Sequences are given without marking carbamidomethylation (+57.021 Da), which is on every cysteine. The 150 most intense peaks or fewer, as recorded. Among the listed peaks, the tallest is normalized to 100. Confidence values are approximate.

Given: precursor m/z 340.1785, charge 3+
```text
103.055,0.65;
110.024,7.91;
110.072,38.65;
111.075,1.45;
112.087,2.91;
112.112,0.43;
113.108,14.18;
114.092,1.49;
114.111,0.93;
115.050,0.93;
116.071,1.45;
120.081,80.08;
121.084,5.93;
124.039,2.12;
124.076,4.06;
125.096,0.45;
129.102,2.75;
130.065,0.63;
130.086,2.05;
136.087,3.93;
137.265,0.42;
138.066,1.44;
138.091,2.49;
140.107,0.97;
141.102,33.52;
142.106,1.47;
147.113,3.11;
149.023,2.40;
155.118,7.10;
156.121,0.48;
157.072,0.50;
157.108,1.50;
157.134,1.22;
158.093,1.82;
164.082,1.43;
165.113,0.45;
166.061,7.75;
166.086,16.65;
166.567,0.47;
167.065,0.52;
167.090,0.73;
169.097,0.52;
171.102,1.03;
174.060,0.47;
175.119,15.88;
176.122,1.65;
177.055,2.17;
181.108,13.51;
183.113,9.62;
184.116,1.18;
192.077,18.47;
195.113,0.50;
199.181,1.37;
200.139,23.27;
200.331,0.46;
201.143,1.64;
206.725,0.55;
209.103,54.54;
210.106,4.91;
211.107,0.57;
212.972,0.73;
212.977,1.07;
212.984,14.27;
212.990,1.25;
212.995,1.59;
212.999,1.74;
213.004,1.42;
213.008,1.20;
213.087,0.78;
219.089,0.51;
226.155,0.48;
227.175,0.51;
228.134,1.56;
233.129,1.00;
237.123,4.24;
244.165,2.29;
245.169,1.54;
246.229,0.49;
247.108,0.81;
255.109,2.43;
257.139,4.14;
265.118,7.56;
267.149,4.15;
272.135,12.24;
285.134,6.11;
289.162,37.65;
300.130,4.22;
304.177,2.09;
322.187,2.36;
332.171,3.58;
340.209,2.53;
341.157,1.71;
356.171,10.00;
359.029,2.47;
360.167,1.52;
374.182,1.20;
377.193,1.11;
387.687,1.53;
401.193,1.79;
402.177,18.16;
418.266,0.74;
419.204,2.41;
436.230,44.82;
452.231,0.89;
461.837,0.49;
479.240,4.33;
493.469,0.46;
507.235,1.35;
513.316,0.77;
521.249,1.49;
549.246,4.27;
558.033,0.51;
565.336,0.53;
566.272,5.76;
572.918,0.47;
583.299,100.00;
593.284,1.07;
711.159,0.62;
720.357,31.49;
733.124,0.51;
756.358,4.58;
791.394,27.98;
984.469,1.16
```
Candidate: NLAHFFNR (99%)
Modified residues: none
Calculated monoisotopic mass: 1017.5144 Da
Neutral mass: 1017.514 Da
Residues whose order the peaks leave open: N1-L2
What each peak is:
110.07 → immonium H
111.08 → immonium H M+1
112.09 → immonium R-NH3
120.08 → immonium F
121.08 → immonium F M+1
157.11 → y1-H2O
158.09 → y1-NH3
175.12 → y1
176.12 → y1 M+1
181.11 → int AH-CO
200.14 → a2
201.14 → a2 M+1
209.10 → int AH
210.11 → int AH M+1
211.11 → int AH M+2
228.13 → b2
257.14 → int HF-CO
272.14 → y2-NH3
285.13 → int HF
289.16 → y2
322.19 → int LAH
356.17 → int AHF
387.69 → y6-NH3++
419.20 → b4-NH3
436.23 → b4
566.27 → b5-NH3
583.30 → b5
720.36 → y5
791.39 → y6

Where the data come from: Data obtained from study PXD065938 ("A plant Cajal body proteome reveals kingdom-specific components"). The specimen is from Nicotiana benthamiana. Recorded for this sample: material: leaf; extract: streptavidin-enriched biotinylated proteins; treatment: biotin labelling; method: Q Exactive HF, top7; pooled peak list. Proteolysis was carried out with trypsin. Note that fragments of known charge are reported as if singly charged.